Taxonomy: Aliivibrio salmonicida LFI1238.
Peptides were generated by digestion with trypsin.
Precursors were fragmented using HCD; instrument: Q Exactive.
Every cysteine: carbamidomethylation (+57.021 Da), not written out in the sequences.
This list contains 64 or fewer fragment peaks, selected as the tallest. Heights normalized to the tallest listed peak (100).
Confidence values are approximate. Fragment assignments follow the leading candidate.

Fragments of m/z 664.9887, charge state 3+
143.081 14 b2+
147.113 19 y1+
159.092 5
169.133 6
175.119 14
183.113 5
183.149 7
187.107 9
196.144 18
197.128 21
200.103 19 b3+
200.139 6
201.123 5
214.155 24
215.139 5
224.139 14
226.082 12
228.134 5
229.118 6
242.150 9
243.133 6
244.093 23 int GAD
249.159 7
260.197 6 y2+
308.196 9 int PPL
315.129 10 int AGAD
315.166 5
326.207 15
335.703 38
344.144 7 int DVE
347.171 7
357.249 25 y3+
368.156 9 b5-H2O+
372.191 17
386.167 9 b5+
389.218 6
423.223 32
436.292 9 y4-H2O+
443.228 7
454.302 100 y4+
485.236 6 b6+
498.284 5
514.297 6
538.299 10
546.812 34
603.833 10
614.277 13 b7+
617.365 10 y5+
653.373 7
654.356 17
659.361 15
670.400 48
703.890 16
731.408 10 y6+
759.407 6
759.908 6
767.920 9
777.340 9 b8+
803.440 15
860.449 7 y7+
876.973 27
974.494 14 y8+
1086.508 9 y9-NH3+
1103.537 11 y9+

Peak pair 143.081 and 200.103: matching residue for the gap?
Gap: 57.022 | Match: glycine (G) | Residue mass: 57.021

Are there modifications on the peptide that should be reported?
None.

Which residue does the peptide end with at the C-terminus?
K = lysine.

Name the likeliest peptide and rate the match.
AAGADVEYLENENYPPLK
Confidence: almost certain
Close rivals: none close